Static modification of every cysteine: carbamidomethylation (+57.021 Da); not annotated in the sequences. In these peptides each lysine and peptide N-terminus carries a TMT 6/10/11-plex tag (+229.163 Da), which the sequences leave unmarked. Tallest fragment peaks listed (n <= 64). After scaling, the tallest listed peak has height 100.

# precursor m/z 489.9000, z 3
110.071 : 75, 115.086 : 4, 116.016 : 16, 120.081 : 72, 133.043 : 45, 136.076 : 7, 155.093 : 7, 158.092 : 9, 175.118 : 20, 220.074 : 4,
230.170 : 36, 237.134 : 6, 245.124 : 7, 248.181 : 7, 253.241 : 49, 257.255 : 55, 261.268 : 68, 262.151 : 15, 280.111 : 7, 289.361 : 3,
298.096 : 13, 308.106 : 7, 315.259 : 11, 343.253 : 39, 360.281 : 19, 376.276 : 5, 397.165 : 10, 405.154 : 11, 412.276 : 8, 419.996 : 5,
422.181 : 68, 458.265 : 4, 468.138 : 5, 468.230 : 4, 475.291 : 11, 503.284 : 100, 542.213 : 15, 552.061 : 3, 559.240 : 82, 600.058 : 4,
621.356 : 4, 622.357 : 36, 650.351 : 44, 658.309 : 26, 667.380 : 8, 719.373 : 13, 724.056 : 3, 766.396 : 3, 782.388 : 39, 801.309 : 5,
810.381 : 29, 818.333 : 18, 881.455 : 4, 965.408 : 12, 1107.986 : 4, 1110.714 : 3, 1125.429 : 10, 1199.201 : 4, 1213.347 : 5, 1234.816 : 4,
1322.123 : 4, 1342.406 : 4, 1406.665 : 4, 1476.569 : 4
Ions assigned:
  175.118 y1 +R
  262.151 y2 +S
  422.181 y3 +C
  559.240 y4 +H
  658.309 y5 +V
  818.333 y6 +C
  965.408 y7 +F
  1125.429 y8 +C
  343.253 b1 +L
  503.284 b2 +C
  650.351 b3 +F
  810.381 b4 +C
  158.092 y1-NH3
  245.124 y2-NH3
  405.154 y3-NH3
  542.213 y4-NH3
  801.309 y6-NH3
  315.259 a1
  475.291 a2
  622.357 a3
  782.388 a4
  237.134 int. VH
  280.111 int. CF-CO
  298.096 int. HC
  308.106 int. CF
  397.165 int. CVH
  468.138 int. CFC
  110.071 imm(H)
  120.081 imm(F)
  133.043 imm(C(cam))
  230.170 intact tag
Proposed sequence: LCFCVHCSR (99%)
Elemental formula: C58[13C]4H99N18[15N]O16S3
Theoretical neutral mass: 1466.6784 Da
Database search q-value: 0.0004
Protein match: Myticin C isoform k (G3EST5)
Location: 52-60
Protein's organism: Mytilus galloprovincialis
Residues the ladder does not order: none

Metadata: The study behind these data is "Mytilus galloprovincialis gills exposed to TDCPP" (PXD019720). Species: Mytilus galloprovincialis. The peptides result from digestion with trypsin. Data were collected on LTQ Orbitrap Elite.